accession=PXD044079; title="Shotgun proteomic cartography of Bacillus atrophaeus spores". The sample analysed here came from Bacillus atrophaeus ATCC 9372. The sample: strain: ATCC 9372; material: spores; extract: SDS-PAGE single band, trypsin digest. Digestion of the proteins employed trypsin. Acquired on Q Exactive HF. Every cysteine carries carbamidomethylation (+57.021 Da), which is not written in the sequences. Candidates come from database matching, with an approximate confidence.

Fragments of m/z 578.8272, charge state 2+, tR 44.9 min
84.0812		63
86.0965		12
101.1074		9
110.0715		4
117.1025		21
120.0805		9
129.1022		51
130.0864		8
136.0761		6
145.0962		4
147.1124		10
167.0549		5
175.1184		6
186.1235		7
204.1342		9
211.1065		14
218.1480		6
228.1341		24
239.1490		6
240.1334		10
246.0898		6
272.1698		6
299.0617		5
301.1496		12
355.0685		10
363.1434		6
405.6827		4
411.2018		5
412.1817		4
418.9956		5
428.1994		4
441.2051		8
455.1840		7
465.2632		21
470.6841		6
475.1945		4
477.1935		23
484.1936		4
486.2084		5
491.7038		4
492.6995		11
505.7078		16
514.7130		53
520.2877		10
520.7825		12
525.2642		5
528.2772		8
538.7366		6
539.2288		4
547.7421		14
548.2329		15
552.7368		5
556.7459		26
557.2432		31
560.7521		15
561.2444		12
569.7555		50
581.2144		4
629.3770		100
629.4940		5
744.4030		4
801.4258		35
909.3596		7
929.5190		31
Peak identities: y1 +R 175.1184, y2 +P 272.1698, y5 +PLF 629.3770, y6 +D 744.4030, y7 +G 801.4258, y8 +K 929.5190, y8++ 465.2632, b2 +VQ 228.1341, b5 +KGD 528.2772, y9-H2O++ 520.2877, y9-NH3++ 520.7825, b2-NH3 211.1065, internal-KGD 301.1496, immonium K-NH3 84.0812, immonium L/I 86.0965, immonium K 101.1074, immonium F 120.0805
Suggested sequence: VQKGDPLFPR (0.99)
Molecular formula: C53H85N15O14; Theoretical neutral mass: 1155.6400 Da; Error: -0.2 ppm; Explained intensity: 41%; Cleavages seen: 6 of 9; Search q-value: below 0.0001; Taxon: Bacillus atrophaeus; Precursor neutral mass: 1155.640 Da; Stretches of unproven order: V1-Q2, P6-F8